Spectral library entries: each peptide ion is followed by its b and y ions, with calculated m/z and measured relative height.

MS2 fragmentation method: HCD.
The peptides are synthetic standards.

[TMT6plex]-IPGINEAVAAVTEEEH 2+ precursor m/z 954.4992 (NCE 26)
156.077 [559] = y1
285.119 [170] = y2
343.254 [999] = b1
414.162 [130] = y3
440.307 [10] = b2
497.328 [20] = b3
543.205 [90] = y4
610.413 [60] = b4
644.252 [270] = y5
724.456 [20] = b5
743.321 [90] = y6
783.376 [190] = y15++
814.358 [110] = y7
853.498 [60] = b6
885.395 [130] = y8
924.535 [110] = b7
984.463 [40] = y9
1023.604 [170] = b8
1055.500 [30] = y10
1094.641 [110] = b9
1165.678 [150] = b10
1264.746 [170] = b11
1298.586 [30] = y12
1365.794 [40] = b12
1411.670 [20] = y13
1494.837 [40] = b13
1565.744 [220] = y15
1623.879 [50] = b14
1752.922 [80] = b15

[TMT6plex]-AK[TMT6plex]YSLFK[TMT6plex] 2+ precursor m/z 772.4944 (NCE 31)
301.207 [320] = b1
376.276 [999] = y1
511.326 [90] = b5++
523.344 [559] = y2
584.860 [170] = b6++
622.394 [549] = y6++
636.428 [270] = y3
658.465 [669] = b2
723.460 [500] = y4
821.529 [460] = b3
886.524 [719] = y5
908.561 [290] = b4
1021.645 [569] = b5
1168.713 [669] = b6
1243.781 [390] = y6

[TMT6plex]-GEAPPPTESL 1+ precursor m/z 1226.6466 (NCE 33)
287.192 [40] = b1
416.234 [360] = b2
487.271 [699] = b3
546.277 [110] = y5
584.324 [470] = b4
643.330 [629] = y6
681.377 [40] = b5
740.383 [999] = y7
811.420 [50] = y8
879.477 [30] = b7
1008.520 [60] = b8
1095.552 [30] = b9

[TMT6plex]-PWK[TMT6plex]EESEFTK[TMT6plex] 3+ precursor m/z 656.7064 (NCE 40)
327.223 [50] = b1
376.276 [999] = y1
435.784 [260] = b3++
477.323 [689] = y2
500.305 [420] = b4++
513.302 [320] = b2
564.826 [490] = b5++
608.342 [240] = b6++
624.392 [739] = y3
672.864 [679] = b7++
728.408 [300] = y8++
746.398 [240] = b8++
753.434 [270] = y4
796.922 [140] = b9++
821.448 [210] = y9++
840.466 [719] = y5
969.509 [430] = y6
999.603 [90] = b4
1098.552 [579] = y7
1128.645 [90] = b5
1215.677 [60] = b6
1344.720 [150] = b7
1455.810 [80] = y8
1491.788 [50] = b8
1592.836 [30] = b9
1641.889 [70] = y9

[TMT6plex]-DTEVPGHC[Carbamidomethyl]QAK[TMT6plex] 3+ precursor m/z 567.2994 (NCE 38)
345.197 [120] = b1
368.205 [60] = y4++
376.276 [350] = y1
436.734 [280] = y5++
446.245 [100] = b2
447.313 [629] = y2
465.245 [40] = y6++
483.248 [190] = b7++
513.771 [340] = y7++
563.263 [80] = b8++
575.287 [919] = b3
575.371 [460] = y3
627.293 [60] = b9++
662.811 [10] = b10++
674.356 [999] = b4
678.351 [20] = y10++
735.402 [729] = y4
771.409 [80] = b5
828.430 [669] = b6
872.461 [50] = y5
929.482 [70] = y6
965.489 [50] = b7
1026.535 [80] = y7

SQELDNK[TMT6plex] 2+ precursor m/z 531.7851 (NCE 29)
216.098 [889] = b2
345.140 [669] = b3
359.718 [10] = y4++
376.276 [220] = y1
424.240 [30] = y5++
458.225 [90] = b4
488.269 [20] = y6++
490.319 [519] = y2
573.251 [40] = b5
605.346 [999] = y3
718.430 [679] = y4
847.472 [759] = y5